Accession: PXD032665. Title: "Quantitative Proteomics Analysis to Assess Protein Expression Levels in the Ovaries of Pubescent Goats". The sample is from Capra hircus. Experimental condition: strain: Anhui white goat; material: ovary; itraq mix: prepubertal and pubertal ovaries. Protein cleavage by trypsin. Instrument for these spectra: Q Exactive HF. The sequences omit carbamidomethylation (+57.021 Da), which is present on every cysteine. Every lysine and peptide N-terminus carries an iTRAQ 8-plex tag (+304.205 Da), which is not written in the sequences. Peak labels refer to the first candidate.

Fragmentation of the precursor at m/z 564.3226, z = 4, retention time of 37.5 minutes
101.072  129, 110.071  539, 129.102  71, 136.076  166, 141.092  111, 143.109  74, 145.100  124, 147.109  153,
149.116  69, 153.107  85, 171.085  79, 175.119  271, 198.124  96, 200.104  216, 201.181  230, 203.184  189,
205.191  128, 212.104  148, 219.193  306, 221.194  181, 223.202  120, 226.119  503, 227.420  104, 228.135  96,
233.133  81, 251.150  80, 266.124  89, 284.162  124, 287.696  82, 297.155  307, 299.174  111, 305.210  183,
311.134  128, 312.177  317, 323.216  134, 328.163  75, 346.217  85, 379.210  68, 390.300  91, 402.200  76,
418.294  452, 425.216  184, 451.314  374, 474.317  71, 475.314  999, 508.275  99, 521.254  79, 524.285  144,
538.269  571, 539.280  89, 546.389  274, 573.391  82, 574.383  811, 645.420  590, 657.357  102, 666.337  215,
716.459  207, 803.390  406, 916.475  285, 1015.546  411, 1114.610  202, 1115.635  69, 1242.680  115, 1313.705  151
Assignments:
| m/z | ion |
|---|---|
| 175.119 | y1+ |
| 312.177 | y2+ |
| 538.269 | y4+ |
| 666.337 | y5+ |
| 803.390 | y6+ |
| 402.200 | y6++ |
| 916.475 | y7+ |
| 1015.546 | y8+ |
| 508.275 | y8++ |
| 1114.610 | y9+ |
| 1242.680 | y10+ |
| 1313.705 | y11+ |
| 657.357 | y11++ |
| 418.294 | b1+ |
| 475.314 | b2+ |
| 574.383 | b3+ |
| 645.420 | b4+ |
| 716.459 | b5+ |
| 521.254 | y4-NH3+ |
| 390.300 | a1+ |
| 546.389 | a3+ |
| 198.124 | internal-PQ-CO |
| 200.104 | internal-QA |
| 226.119 | internal-PQ |
| 228.135 | internal-QV |
| 251.150 | internal-LH |
| 266.124 | internal-HQ |
| 297.155 | internal-APQ |
| 299.174 | internal-AQV |
| 328.163 | internal-QAQ |
| 379.210 | internal-LHQ |
| 425.216 | internal-PQAQ |
| 524.285 | internal-PQAQV |
| 101.072 | imm. Q |
| 110.071 | imm. H |
| 305.210 | tag ion |
Putative peptide: LGVAAPQAQVVLHQPEHR
Confidence: 99%
Monoisotopic mass: 2253.2649 Da
Matched intensity: 72%
Bonds covered: 15 of 17
Order taken from the database: P6-Q7, P15-E16